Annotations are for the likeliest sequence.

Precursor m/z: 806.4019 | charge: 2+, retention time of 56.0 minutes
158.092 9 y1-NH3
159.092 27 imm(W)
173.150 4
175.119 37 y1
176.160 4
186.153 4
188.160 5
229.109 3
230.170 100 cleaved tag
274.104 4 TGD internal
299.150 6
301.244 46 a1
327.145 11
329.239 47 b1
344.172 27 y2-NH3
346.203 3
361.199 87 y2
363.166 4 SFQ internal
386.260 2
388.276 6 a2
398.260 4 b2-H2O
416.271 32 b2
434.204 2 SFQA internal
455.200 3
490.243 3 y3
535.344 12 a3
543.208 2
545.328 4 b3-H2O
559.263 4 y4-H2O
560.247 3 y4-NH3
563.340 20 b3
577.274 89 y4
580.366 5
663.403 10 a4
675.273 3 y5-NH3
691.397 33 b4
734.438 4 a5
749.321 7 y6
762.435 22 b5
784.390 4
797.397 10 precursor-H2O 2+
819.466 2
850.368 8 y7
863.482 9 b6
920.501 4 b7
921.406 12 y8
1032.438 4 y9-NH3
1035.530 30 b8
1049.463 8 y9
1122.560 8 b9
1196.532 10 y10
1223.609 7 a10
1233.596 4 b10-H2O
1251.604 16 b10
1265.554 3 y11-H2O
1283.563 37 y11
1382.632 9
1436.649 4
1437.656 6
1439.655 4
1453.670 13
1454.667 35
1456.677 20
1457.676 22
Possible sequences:
  [+229.1629]-VSFQATGDSEWR [firm, 99%]
Modifications: a TMT 6/10/11-plex tag on the N-terminus; Molecular formula: C68[13C]4H107N18[15N]O23; Theoretical neutral mass: 1610.7892 Da; Error: +0.0 ppm; Intensity explained: 82%; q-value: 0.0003; Protein's organism: Mus musculus; Specificity: one end was not made by the enzyme; Residues the ladder does not order: none

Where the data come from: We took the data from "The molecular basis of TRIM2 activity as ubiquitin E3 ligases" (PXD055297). Organisms in this study: Homo sapiens and Mus musculus. The sample: method: TMT isobaric labelling, high pH reversed-phase fractionation, nanoLC-MS/MS DDA; fraction: fraction 10. Cleavage enzyme: trypsin. Dissociation method: HCD.